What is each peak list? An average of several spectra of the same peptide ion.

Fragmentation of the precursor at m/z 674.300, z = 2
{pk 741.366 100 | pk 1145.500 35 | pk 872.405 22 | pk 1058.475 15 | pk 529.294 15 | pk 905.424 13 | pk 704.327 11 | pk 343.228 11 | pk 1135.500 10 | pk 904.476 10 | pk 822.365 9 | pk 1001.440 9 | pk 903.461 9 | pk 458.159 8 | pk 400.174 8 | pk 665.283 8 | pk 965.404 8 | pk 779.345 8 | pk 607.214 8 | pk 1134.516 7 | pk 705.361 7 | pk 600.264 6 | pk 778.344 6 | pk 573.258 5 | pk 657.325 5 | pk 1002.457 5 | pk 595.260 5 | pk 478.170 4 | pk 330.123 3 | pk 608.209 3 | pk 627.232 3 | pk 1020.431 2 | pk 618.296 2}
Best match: MASGEMPDGEPVK, probability 99%
Mods: none; Backbone bonds with an ion: 7 of 12
Peak annotations:
741.366  y7
1145.500  y11
872.405  y8
1058.475  y10
529.294  y5
343.228  y3
1001.440  y9
458.159  b5-H2O
665.283  parent-H2O++
607.214  b6
600.264  y12-NH3++
573.258  y11++
1002.457  y9 iso1
595.260  internal-PDGEPV
608.209  b6 iso1

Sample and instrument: The sample derives from Zea mays. Precursor fragmentation: CID.